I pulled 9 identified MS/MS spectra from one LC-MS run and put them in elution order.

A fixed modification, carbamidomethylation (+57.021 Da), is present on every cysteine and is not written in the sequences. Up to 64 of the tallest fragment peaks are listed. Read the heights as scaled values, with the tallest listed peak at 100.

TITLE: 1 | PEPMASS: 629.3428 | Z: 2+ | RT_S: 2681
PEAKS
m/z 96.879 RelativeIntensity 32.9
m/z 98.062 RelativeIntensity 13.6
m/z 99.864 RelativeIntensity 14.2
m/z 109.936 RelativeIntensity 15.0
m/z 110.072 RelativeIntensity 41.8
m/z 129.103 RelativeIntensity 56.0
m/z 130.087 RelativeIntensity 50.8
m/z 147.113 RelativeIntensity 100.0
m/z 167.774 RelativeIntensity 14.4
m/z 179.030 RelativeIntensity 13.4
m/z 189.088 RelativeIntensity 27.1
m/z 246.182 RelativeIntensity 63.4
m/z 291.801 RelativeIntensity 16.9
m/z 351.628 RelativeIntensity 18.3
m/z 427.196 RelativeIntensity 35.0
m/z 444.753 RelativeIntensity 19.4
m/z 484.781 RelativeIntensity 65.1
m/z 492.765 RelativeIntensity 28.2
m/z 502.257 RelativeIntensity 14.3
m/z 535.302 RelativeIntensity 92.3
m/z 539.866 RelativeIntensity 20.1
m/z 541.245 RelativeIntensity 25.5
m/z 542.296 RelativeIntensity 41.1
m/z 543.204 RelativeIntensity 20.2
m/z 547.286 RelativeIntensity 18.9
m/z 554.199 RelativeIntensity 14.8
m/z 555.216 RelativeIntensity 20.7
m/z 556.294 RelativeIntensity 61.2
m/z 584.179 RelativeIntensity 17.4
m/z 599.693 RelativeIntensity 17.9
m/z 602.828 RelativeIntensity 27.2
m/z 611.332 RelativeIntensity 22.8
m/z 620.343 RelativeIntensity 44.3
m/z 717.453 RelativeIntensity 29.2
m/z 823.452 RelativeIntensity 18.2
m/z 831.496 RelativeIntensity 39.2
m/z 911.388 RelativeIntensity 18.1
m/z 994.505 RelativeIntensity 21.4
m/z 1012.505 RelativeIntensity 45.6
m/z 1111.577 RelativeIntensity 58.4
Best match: STTHNKETLVK, 0.99
Calculated mass: 1256.6725 Da
Bond coverage: 6 of 10
From protein: RNA polymerase-associated protein CTR9 (CTR9, P89105)
Precursor neutral mass: 1256.671 Da
Assigned peaks: y1 at 147.113, y2 at 246.182, y6 at 717.453, y7 at 831.496, y8²⁺ at 484.781, y9²⁺ at 535.302, b2 at 189.088, b4 at 427.196, b5 at 541.245, b9 at 1012.505, b10 at 1111.577, b10²⁺ at 556.294, y1-H2O at 129.103, y1-NH3 at 130.087, b9-H2O at 994.505, b10-H2O²⁺ at 547.286, p-H2O²⁺ at 620.343, H immonium at 110.072

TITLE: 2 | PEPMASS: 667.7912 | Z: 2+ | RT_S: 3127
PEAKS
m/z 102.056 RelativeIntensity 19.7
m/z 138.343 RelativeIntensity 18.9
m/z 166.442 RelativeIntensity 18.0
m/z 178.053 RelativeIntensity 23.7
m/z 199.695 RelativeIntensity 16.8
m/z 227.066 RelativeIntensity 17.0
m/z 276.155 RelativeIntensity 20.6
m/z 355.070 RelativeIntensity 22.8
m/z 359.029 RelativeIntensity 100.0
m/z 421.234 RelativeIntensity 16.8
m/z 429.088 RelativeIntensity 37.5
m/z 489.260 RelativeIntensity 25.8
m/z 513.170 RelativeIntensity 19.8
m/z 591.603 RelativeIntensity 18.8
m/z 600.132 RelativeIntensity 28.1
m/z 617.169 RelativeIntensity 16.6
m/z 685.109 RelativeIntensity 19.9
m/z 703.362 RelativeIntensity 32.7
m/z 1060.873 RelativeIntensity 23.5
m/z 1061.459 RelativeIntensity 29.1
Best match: SGEDDQDVNVEK, 0.90
Calculated mass: 1333.5634 Da
Bond coverage: 4 of 11
From protein: Ribosome biogenesis protein SSF1 (SSF1, P38789)
Precursor neutral mass: 1333.568 Da
Assigned peaks: y2 at 276.155, y4 at 489.260, y6 at 703.362, y9 at 1061.459, E immonium at 102.056

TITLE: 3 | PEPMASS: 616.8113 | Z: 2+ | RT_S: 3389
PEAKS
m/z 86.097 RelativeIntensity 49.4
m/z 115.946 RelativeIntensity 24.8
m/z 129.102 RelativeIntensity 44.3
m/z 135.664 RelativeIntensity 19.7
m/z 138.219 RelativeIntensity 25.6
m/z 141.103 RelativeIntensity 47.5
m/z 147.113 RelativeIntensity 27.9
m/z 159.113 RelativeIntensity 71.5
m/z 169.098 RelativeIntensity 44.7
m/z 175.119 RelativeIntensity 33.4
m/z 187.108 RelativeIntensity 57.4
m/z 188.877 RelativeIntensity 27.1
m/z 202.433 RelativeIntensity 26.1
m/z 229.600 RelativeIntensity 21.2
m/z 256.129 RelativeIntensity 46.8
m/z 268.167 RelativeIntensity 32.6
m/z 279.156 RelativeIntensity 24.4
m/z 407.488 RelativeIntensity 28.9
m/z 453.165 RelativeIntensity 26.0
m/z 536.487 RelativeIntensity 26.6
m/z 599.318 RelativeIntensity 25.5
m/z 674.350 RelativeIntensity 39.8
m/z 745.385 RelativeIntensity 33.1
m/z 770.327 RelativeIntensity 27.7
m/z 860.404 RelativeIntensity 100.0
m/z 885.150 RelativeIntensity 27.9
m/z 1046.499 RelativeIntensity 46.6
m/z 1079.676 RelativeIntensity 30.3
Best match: VSSVDANGNEIK, 0.90
Calculated mass: 1231.6044 Da
Bond coverage: 5 of 11
From protein: Transcription elongation factor SPT5 (SPT5, P27692)
Precursor neutral mass: 1231.608 Da
Assigned peaks: y1 at 147.113, y6 at 674.350, y7 at 745.385, y8 at 860.404, y10 at 1046.499, b2 at 187.108, y1-H2O at 129.102, b2-H2O at 169.098, b3-H2O at 256.129, a2 at 159.113, L/I immonium at 86.097

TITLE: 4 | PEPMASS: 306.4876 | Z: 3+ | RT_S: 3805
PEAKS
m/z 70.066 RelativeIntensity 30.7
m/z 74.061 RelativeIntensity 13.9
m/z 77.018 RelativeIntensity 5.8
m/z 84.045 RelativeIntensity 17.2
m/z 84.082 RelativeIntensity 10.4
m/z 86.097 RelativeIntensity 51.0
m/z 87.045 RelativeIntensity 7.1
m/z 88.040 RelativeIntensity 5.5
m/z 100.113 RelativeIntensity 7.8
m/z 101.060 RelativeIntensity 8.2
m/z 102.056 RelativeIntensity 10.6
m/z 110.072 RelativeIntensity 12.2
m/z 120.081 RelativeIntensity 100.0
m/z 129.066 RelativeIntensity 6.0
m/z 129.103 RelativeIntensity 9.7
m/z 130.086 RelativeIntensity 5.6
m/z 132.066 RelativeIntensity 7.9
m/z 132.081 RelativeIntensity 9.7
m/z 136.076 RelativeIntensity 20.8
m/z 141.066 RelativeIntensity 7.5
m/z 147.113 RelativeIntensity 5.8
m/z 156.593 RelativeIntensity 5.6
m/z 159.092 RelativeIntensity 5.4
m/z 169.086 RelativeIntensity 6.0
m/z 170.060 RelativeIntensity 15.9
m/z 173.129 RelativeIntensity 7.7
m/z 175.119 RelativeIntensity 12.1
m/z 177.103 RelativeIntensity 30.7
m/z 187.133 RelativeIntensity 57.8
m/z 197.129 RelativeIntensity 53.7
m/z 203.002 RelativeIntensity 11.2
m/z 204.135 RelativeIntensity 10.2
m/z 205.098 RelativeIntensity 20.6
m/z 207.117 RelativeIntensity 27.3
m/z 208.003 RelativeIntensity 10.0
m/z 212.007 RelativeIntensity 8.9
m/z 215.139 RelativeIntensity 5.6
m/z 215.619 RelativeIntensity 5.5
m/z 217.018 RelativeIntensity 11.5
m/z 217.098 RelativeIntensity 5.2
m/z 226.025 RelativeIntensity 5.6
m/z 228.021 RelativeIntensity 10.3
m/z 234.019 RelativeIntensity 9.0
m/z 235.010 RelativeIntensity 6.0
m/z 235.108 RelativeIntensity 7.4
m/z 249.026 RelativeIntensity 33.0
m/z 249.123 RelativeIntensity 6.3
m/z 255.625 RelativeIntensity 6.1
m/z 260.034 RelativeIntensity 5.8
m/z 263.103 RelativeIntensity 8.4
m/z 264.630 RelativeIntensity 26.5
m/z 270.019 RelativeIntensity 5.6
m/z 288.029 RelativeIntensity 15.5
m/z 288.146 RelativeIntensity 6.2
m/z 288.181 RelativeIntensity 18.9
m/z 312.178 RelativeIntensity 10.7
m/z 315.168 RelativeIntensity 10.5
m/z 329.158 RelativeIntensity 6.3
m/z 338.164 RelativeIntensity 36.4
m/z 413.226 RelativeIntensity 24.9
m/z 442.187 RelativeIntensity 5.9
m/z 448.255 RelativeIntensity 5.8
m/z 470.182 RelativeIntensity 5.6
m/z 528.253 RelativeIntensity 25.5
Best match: ELFDTHR, 0.99
Calculated mass: 916.4403 Da
Bond coverage: 5 of 6
From protein: Putative proline--tRNA ligase YHR020W (YHR020W, P38708)
Precursor neutral mass: 916.441 Da
Assigned peaks: y1 at 175.119, y2 at 312.178, y2²⁺ at 156.593, y3 at 413.226, y3²⁺ at 207.117, y4 at 528.253, y4²⁺ at 264.630, y5²⁺ at 338.164, y4-H2O²⁺ at 255.625, y5-H2O²⁺ at 329.158, a1 at 102.056, a2 at 215.139, T immonium at 74.061, E-H2O immonium at 84.045, L/I immonium at 86.097, D immonium at 88.040, H immonium at 110.072, F immonium at 120.081

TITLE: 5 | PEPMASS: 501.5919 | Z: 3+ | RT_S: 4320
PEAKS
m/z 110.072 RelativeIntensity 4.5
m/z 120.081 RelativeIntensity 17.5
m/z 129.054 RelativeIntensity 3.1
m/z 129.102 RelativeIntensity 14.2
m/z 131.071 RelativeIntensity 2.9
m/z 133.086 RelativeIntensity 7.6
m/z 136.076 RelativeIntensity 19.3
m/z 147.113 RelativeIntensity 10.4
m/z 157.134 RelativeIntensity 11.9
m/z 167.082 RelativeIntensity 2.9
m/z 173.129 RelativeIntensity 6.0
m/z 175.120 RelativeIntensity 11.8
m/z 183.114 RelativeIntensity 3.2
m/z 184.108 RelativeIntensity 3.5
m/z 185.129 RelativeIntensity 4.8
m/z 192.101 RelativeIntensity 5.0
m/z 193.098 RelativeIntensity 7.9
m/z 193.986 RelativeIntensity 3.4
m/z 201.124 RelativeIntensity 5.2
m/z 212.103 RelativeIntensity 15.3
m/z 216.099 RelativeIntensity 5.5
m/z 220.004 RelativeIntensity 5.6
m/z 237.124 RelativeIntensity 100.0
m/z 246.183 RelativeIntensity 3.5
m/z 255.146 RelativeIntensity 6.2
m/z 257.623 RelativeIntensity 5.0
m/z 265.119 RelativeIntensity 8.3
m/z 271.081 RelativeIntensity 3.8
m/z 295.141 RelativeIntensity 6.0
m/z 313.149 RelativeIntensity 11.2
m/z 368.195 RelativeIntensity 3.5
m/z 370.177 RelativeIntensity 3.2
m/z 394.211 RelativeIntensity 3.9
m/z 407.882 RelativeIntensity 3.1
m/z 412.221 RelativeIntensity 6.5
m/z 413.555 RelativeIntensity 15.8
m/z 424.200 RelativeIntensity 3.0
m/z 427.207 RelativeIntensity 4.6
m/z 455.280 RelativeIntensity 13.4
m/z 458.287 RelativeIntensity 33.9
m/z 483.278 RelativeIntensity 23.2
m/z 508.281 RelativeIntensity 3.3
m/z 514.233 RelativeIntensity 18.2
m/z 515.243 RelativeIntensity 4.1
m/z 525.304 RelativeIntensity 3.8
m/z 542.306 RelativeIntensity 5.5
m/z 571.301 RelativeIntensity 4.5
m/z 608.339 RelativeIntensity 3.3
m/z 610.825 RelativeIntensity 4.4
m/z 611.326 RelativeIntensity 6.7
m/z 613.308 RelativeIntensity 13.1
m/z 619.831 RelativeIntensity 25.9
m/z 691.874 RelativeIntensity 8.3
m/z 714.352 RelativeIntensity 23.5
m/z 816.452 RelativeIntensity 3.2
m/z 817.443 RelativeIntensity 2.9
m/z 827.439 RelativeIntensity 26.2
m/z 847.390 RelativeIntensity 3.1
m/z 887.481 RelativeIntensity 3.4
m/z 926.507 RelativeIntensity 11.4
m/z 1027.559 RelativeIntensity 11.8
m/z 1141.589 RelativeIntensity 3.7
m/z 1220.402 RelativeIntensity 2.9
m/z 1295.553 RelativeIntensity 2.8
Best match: TYPNTVLTVSHDR, 0.99
Calculated mass: 1501.7525 Da
Bond coverage: 10 of 12
From protein: Protein GCN20 (GCN20, P43535)
Precursor neutral mass: 1501.754 Da
Assigned peaks: y1 at 175.120, y3 at 427.207, y4 at 514.233, y4²⁺ at 257.623, y5 at 613.308, y6 at 714.352, y7 at 827.439, y8 at 926.507, y9 at 1027.559, y10 at 1141.589, y10²⁺ at 571.301, y11²⁺ at 619.831, y11³⁺ at 413.555, b2 at 265.119, y11-H2O²⁺ at 610.825, a2 at 237.124, TV-CO internal at 173.129, TV-H2O internal at 183.114, PN-CO internal at 184.108, TV internal at 201.124, PN internal at 212.103, NT internal at 216.099, PNT-H2O internal at 295.141, PNT internal at 313.149, PNTV internal at 412.221, PNTVL internal at 525.304, H immonium at 110.072, Y immonium at 136.076, y11-H2O²⁺ iso1 at 611.326

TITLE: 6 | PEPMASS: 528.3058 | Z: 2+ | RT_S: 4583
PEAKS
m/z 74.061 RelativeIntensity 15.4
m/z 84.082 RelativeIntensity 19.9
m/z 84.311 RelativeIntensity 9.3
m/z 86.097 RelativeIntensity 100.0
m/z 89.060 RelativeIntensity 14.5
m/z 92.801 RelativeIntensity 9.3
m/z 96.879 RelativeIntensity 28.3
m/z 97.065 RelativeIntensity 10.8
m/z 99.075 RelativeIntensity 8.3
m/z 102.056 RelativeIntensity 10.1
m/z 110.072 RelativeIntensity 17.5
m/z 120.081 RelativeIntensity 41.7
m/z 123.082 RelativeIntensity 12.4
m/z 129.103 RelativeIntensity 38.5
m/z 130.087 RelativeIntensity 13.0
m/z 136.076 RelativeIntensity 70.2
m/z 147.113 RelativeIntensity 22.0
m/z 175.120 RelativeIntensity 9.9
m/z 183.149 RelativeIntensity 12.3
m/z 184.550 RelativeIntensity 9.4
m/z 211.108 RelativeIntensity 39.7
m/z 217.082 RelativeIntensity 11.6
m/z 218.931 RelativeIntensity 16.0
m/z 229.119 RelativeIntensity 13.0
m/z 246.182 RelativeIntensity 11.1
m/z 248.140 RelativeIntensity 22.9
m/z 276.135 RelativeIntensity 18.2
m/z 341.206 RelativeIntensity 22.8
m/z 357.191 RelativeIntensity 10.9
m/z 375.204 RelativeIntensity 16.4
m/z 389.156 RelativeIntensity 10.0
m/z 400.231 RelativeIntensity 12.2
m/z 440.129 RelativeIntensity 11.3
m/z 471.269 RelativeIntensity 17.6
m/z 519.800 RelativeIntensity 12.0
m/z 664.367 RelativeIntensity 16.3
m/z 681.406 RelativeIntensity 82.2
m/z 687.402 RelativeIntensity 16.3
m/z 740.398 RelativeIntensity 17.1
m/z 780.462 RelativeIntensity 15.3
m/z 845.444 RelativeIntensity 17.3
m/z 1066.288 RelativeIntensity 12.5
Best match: QFVPIAPQR, 0.99
Calculated mass: 1054.5924 Da
Bond coverage: 5 of 8
From protein: E3 ubiquitin-protein ligase listerin (RKR1, Q04781)
Precursor neutral mass: 1054.597 Da
Assigned peaks: y1 at 175.120, y3 at 400.231, y4 at 471.269, y6 at 681.406, y6²⁺ at 341.206, b2 at 276.135, b3 at 375.204, b3-H2O at 357.191, a2 at 248.140, L/I immonium at 86.097, F immonium at 120.081

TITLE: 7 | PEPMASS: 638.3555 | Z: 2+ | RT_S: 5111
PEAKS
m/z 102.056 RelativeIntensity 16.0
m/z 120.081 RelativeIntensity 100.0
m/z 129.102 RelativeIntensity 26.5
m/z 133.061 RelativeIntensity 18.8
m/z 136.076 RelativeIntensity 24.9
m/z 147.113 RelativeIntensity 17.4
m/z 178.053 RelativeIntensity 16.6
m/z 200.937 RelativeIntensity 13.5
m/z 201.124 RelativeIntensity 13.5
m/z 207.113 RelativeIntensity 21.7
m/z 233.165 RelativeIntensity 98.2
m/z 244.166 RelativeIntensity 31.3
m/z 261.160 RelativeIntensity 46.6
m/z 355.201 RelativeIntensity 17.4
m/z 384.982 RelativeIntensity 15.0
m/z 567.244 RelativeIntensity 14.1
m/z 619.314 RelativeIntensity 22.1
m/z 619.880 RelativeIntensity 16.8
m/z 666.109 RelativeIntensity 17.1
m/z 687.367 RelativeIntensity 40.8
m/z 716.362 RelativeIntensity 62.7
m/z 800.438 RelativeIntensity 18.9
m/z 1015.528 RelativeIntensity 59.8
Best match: LFTNLSQVEPK, 0.99
Calculated mass: 1274.6871 Da
Bond coverage: 4 of 10
From protein: AP-3 complex subunit delta (APL5, Q08951)
Precursor neutral mass: 1274.696 Da
Assigned peaks: y1 at 147.113, y2 at 244.166, y6 at 687.367, b2 at 261.160, y1-H2O at 129.102, y3-H2O at 355.201, a2 at 233.165, LS internal at 201.124, E immonium at 102.056, F immonium at 120.081

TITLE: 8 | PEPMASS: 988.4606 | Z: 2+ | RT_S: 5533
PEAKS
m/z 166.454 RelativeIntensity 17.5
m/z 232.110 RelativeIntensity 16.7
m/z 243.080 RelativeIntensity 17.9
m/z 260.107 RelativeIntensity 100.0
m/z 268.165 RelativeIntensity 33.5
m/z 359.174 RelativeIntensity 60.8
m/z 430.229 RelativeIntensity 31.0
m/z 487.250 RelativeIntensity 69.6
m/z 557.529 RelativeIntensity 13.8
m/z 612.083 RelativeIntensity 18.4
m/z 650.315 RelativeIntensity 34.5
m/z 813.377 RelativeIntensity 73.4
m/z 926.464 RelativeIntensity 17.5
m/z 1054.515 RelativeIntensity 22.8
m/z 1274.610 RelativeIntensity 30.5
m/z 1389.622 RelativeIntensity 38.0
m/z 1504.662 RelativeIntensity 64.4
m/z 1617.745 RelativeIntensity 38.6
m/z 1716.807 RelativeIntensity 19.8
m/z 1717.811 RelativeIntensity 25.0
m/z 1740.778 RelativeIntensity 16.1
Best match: VCVLDDGYQIYYGPADK, 0.99
Calculated mass: 1974.9033 Da
Bond coverage: 11 of 16
From protein: Pleiotropic ABC efflux transporter of multiple drugs (PDR5, P33302)
Precursor neutral mass: 1974.907 Da
Assigned peaks: y4 at 430.229, y5 at 487.250, y6 at 650.315, y7 at 813.377, y8 at 926.464, y9 at 1054.515, y11 at 1274.610, y12 at 1389.622, y13 at 1504.662, y14 at 1617.745, y15 at 1716.807, b2 at 260.107, b3 at 359.174, a2 at 232.110, y15 iso1 at 1717.811

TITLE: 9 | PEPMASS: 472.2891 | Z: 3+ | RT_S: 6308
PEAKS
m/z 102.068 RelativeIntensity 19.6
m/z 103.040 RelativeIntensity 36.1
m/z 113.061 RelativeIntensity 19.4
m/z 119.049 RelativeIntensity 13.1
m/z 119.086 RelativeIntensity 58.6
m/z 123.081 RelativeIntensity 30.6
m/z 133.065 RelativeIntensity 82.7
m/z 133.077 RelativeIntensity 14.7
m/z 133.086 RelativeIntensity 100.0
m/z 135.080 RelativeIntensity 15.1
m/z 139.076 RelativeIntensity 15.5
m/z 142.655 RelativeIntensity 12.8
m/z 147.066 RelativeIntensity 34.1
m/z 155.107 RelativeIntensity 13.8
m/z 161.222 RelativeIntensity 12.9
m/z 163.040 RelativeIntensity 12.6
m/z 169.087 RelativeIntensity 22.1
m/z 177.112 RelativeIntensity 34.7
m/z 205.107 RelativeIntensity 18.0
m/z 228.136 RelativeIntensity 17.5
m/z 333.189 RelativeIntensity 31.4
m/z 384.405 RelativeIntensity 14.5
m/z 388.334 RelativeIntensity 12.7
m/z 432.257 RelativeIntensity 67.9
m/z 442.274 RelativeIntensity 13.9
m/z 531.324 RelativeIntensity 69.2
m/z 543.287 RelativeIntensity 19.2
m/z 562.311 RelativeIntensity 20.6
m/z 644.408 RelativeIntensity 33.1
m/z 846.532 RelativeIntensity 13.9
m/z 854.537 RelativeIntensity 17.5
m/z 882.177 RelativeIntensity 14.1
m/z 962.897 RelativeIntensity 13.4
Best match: VQFVSPLIVVTGR, 0.99
Calculated mass: 1413.8344 Da
Bond coverage: 6 of 12
From protein: Endonuclease CUE2 (CUE2, P36075)
Precursor neutral mass: 1413.845 Da
Assigned peaks: y3 at 333.189, y4 at 432.257, y5 at 531.324, y6 at 644.408, y8 at 854.537, b2 at 228.136, b5-H2O at 543.287

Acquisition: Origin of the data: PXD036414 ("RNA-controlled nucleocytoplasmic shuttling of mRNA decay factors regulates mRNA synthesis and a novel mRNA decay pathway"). The sample was sourced from Saccharomyces cerevisiae. Conditions of this sample: treatment: anti-FLAG pull-down (bait Xrn1-FLAG); extract: SDS-PAGE in-gel tryptic digest. Cleaved with trypsin. Mass spectrometer Q Exactive, fragmentation HCD.